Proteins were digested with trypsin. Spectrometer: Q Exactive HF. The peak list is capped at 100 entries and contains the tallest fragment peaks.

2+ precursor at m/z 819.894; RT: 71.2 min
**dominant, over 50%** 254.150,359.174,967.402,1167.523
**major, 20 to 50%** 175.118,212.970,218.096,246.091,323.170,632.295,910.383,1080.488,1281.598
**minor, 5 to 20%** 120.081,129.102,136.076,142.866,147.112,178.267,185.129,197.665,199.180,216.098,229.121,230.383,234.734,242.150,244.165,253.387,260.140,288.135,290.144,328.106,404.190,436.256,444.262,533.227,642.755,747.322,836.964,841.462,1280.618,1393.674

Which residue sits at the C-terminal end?
Arginine, written R.

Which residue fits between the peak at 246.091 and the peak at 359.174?
A gap of 113.083 fits leucine or isoleucine (L/I), residue mass 113.084.

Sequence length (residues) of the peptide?
14 amino acid residues.

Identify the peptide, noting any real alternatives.
* AC(pam)LISLGYDVENDR: high, 99%

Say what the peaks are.
136.076	imm. Y
175.118	y1
218.096	a2
246.091	b2
260.140	internal-C(pam)L-CO
288.135	internal-C(pam)L
290.144	y2
359.174	b3
404.190	y3
533.227	y4
632.295	y5
747.322	y6
910.383	y7
967.402	y8
1080.488	y9
1167.523	y10
1280.618	y11
1393.674	y12

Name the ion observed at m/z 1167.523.
The peak at m/z 1167.523 comes from y10, that is, the last 10 residues (SLGYDVENDR), charge 1+.